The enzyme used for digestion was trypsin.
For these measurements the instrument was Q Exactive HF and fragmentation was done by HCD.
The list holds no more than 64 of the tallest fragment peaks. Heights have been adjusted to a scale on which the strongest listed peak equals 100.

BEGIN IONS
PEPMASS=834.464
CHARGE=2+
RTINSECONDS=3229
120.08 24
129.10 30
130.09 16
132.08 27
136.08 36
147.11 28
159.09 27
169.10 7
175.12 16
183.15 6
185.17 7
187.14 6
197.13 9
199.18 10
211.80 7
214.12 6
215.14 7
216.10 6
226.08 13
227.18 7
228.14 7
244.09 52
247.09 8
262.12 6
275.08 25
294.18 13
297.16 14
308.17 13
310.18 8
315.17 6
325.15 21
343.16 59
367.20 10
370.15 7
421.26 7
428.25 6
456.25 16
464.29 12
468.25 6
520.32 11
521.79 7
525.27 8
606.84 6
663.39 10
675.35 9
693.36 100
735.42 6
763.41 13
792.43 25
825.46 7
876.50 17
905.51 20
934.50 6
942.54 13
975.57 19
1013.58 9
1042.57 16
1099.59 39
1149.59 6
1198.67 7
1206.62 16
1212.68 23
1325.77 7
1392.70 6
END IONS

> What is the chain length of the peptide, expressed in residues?
16 residues.

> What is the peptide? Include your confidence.
ENVILGHLVPAGTGYK, confident, 99%

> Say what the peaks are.
  129.10 y(1)-H2O
  130.09 y(1)-NH3
  136.08 imm. Y
  147.11 y(1)
  169.10 internal PA
  197.13 internal VP
  199.18 internal IL-CO
  214.12 internal NV
  216.10 a(2)
  226.08 b(2)-H2O
  227.18 internal IL
  244.09 b(2)
  308.17 internal LGH
  310.18 y(2)
  315.17 a(3)
  325.15 b(3)-H2O
  343.16 b(3)
  367.20 y(3)
  421.26 internal ILGH
  428.25 a(4)
  456.25 b(4)
  468.25 y(4)
  521.79 y(10)^2
  525.27 y(5)
  606.84 y(12)^2
  663.39 y(13)^2
  675.35 y(7)-H2O
  693.36 y(7)
  735.42 a(7)
  763.41 b(7)
  792.43 y(8)
  825.46 p-H2O^2
  876.50 b(8)
  905.51 y(9)
  975.57 b(9)
  1042.57 y(10)
  1099.59 y(11)
  1212.68 y(12)
  1325.77 y(13)

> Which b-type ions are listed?
b2, b3, b4, b7, b8 and b9.

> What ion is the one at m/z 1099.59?
That peak, m/z 1099.59, is y(11): the last 11 residues (GHLVPAGTGYK), charge 1+.

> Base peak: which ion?
m/z 693.36: y(7), the last 7 residues (PAGTGYK), charge 1+.

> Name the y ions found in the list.
y1, y2, y3, y4, y5, y7, y8, y9, y10, y11, y12 and y13.